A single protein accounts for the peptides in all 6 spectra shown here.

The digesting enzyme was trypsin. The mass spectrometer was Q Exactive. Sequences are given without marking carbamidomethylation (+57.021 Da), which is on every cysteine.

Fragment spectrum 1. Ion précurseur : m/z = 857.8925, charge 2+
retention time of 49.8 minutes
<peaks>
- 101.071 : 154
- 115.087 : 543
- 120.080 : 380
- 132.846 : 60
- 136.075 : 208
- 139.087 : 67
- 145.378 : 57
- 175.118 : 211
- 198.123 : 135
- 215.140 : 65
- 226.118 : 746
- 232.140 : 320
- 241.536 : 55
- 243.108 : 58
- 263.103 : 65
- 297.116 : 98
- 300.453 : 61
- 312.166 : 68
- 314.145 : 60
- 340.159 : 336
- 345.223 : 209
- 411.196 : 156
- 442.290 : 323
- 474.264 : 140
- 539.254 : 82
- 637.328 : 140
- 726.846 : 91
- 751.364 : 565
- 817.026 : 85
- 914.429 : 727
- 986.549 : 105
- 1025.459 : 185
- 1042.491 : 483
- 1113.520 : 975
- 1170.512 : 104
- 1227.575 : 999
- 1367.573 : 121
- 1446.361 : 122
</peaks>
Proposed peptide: FDPQNAQYNYELGR 99%
Peak labels:
101.071	imm Q
120.080	imm F
136.075	imm Y
175.118	y1
198.123	int(PQ-CO)
226.118	int(PQ)
232.140	y2
243.108	int(QN)
263.103	b2
314.145	int(QNA)
340.159	int(PQN)
345.223	y3
411.196	int(PQNA)
474.264	y4
539.254	int(PQNAQ)
637.328	y5
726.846	y12 2+
751.364	y6
914.429	y7
1025.459	y8-NH3
1042.491	y8
1113.520	y9
1227.575	y10

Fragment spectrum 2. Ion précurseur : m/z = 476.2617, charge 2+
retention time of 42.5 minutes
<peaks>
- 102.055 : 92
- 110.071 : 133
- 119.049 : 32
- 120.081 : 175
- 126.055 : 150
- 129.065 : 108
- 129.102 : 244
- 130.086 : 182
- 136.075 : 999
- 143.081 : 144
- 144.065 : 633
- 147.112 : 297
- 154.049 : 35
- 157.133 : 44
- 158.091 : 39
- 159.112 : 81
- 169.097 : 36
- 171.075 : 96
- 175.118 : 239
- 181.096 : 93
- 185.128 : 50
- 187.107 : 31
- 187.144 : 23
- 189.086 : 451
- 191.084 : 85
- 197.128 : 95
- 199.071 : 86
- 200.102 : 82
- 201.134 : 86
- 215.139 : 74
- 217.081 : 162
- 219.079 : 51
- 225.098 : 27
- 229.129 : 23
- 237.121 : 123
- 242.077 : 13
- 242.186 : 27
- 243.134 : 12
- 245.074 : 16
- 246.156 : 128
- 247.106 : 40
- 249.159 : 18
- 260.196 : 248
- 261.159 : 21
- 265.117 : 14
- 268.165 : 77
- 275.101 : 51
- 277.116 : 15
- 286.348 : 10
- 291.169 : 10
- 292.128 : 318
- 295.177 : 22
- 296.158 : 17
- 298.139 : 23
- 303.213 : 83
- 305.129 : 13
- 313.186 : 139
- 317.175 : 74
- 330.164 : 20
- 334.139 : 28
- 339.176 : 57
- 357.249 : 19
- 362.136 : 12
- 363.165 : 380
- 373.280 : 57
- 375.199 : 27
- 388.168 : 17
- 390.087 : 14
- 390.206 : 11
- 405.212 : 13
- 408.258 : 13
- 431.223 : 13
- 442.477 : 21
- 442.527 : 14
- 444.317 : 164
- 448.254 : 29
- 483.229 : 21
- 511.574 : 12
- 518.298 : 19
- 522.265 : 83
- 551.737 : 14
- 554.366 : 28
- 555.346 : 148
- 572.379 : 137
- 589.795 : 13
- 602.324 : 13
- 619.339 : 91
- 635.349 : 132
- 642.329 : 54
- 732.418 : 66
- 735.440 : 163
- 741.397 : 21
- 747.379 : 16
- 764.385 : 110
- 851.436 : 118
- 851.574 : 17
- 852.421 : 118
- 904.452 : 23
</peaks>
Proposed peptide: DTYQAIIK 99%
Peak labels:
129.102	y1-H2O
130.086	y1-NH3
136.075	imm Y
147.112	y1
189.086	a2
199.071	b2-H2O
217.081	b2
242.186	y2-H2O
260.196	y2
313.186	int(QAI)
362.136	b3-H2O
363.165	int(YQA)
373.280	y3
444.317	y4
555.346	y5-NH3
572.379	y5
735.440	y6

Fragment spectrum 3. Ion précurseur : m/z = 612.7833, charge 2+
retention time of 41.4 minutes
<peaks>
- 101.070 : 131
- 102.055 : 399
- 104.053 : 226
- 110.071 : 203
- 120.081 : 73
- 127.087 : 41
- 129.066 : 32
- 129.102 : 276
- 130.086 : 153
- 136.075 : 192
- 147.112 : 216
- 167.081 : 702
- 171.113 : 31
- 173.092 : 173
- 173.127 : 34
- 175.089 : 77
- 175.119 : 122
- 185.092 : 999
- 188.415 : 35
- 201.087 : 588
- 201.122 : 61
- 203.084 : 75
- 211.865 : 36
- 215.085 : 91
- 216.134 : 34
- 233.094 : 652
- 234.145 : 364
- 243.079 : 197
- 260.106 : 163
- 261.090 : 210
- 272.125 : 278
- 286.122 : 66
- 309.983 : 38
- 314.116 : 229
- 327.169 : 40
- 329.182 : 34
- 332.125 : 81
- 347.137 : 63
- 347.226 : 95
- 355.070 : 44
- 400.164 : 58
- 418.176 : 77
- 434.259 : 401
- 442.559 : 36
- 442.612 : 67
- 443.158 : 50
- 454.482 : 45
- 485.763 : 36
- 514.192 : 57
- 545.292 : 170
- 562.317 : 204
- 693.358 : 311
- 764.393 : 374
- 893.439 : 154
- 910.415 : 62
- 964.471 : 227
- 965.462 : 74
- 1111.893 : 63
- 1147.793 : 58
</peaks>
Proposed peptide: EMAEAMQSLSK 99%
Peak labels:
101.070	imm Q
102.055	a1
104.053	imm M
129.102	y1-H2O
130.086	y1-NH3
147.112	y1
173.092	int(AE-CO)
173.127	int(SL-CO)
175.089	int(MA-CO)
201.087	int(AE)
201.122	int(SL)
203.084	int(MA)
216.134	y2-H2O
233.094	a2
234.145	y2
243.079	b2-H2O
260.106	int(MQ)
261.090	b2
272.125	int(AEA)
314.116	b3-H2O
329.182	int(QSL)
332.125	b3
347.137	int(MQS)
347.226	y3
418.176	int(AMQS)
434.259	y4
443.158	b4-H2O
514.192	b5-H2O
545.292	y5-NH3
562.317	y5
693.358	y6
764.393	y7
893.439	y8
964.471	y9

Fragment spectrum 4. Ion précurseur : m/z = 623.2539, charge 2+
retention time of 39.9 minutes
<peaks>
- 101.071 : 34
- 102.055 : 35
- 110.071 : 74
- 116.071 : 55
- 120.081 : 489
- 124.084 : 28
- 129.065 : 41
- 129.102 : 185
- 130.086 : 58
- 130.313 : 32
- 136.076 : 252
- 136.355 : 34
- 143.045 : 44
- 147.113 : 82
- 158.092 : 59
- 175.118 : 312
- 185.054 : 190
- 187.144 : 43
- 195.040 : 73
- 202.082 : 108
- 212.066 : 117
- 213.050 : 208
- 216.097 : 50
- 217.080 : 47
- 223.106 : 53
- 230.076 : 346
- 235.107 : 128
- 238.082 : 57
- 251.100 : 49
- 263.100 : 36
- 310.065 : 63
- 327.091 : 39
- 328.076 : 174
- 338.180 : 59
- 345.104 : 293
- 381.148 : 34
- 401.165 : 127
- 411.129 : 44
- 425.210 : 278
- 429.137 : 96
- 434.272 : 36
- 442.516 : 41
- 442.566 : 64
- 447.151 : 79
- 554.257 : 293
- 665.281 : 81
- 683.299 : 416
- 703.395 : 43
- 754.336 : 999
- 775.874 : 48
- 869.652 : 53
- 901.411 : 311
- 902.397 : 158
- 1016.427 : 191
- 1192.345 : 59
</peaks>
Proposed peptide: DNDFAEESYR 99%
Peak labels:
102.055	imm E
120.081	imm F
136.076	imm Y
158.092	y1-NH3
175.118	y1
202.082	a2
212.066	b2-H2O
213.050	b2-NH3
217.080	int(ES)
223.106	int(SY-CO)
230.076	b2
235.107	int(DF-CO)
251.100	int(SY)
263.100	int(DF)
327.091	b3-H2O
328.076	b3-NH3
338.180	y2
345.104	b3
425.210	y3
554.257	y4
665.281	y5-H2O
683.299	y5
754.336	y6
901.411	y7
1016.427	y8

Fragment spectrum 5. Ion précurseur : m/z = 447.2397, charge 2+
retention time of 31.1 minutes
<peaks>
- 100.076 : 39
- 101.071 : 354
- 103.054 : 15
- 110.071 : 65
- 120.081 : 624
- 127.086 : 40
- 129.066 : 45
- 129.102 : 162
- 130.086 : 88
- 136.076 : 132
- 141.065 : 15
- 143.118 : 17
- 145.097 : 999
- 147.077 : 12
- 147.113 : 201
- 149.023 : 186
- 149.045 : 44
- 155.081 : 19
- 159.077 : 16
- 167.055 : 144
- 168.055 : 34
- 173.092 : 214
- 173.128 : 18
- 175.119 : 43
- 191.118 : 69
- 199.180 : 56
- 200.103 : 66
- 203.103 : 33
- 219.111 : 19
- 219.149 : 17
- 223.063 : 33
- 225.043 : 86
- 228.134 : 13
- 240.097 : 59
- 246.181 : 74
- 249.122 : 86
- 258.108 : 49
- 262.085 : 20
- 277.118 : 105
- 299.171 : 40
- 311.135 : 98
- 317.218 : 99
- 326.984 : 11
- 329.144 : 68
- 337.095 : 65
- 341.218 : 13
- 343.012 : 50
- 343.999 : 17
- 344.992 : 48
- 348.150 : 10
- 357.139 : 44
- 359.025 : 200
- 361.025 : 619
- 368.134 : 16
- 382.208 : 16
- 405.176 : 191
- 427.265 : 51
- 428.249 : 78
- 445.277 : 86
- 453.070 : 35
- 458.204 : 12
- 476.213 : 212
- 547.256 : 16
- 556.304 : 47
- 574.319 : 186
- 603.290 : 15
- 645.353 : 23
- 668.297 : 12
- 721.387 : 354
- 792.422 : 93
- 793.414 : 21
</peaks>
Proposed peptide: TAFEQAVK 99%
Peak labels:
101.071	imm Q
120.081	imm F
129.102	y1-H2O
130.086	y1-NH3
145.097	a2
147.113	y1
155.081	b2-H2O
173.092	b2
191.118	int(AF-CO)
200.103	int(QA)
219.111	int(AF)
240.097	int(EQ-H2O)
246.181	y2
249.122	int(FE-CO)
258.108	int(EQ)
277.118	int(FE)
299.171	int(QAV)
311.135	int(EQA-H2O)
317.218	y3
329.144	int(EQA)
405.176	int(FEQ)
427.265	y4-H2O
428.249	y4-NH3
445.277	y4
476.213	int(AFEQ)
556.304	y5-H2O
574.319	y5
721.387	y6
792.422	y7

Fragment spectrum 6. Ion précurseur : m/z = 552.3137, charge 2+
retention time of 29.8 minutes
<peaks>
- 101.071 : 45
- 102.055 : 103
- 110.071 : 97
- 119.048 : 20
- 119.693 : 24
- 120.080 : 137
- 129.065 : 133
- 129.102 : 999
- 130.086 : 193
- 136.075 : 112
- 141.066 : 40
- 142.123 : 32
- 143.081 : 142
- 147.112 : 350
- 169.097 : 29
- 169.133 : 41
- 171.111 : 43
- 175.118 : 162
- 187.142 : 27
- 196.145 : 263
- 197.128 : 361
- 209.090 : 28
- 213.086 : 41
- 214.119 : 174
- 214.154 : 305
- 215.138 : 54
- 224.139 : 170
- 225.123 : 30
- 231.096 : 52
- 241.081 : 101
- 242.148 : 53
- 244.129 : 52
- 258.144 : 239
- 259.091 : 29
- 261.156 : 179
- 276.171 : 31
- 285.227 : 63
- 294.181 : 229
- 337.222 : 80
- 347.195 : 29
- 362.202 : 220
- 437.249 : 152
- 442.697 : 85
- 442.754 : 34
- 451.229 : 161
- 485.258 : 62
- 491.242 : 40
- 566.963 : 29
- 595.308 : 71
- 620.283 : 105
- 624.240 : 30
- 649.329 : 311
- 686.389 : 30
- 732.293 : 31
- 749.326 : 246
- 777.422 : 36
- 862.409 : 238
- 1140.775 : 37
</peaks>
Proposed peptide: AAALKPDYVR 98%
Peak labels:
136.075	imm Y
143.081	b2
175.118	y1
214.119	b3
437.249	y3
649.329	y5
777.422	y6

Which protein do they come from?
Uncharacterized protein (HMPREF9195_01049, A0AA87TF90, Treponema medium).

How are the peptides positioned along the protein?
DNDFAEESYR (74-83), EMAEAMQSLSK (261-271), FDPQNAQYNYELGR (328-341), TAFEQAVK (354-361), AAALKPDYVR (393-402), DTYQAIIK (626-633).

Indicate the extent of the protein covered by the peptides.
9% of the sequence (61 out of 685 residues).